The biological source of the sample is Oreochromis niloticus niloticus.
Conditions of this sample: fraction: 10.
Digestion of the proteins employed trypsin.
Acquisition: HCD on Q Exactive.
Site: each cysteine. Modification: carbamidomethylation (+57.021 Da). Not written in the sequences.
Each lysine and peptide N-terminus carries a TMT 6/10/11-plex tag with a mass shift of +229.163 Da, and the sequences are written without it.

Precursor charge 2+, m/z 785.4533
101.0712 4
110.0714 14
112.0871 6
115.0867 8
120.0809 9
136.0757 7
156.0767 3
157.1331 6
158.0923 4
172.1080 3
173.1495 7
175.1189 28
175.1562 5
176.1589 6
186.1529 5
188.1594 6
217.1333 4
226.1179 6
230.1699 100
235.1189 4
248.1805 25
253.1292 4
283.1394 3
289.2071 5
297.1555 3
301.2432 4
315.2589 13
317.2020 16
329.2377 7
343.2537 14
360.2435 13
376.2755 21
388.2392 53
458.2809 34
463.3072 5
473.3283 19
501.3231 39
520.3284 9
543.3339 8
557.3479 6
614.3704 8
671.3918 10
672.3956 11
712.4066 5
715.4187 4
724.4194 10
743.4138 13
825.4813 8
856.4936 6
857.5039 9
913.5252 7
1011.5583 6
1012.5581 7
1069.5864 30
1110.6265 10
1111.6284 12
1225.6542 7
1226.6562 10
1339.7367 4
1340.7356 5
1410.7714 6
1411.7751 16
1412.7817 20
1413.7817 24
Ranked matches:
1) SALPFTGFGSK	0.99
Mods: only the fixed ones
Formula: C68[13C]8H118N14[15N]2O19
Calculated monoisotopic mass: 1568.8968 Da
Precursor error: -3.0 ppm
Matched intensity: 42%
Bonds covered: 7 of 10
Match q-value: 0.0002
Protein's organism: Oreochromis niloticus
Measured neutral mass: 1568.892 Da
Order taken from the database: P4-T6, G7-F8
Fragment annotation:
376.28 → y1 +K
463.31 → y2 +S
520.33 → y3 +G
724.42 → y5 +GF
1069.59 → y8 +PFT
317.20 → b1 +S
388.24 → b2 +A
501.32 → b3 +L
289.21 → a1
360.24 → a2
473.33 → a3
120.08 → immonium F
230.17 → tag ion
Probable co-eluting peptide: IDVGEIGPQALAR/2 at m/z 784.45, with y1 175.12, b2 458.28, b3 557.35, b4 614.37, y7 712.41, b5 743.41, b6 856.49, y10 1011.56, y11 1110.63, y12 1225.65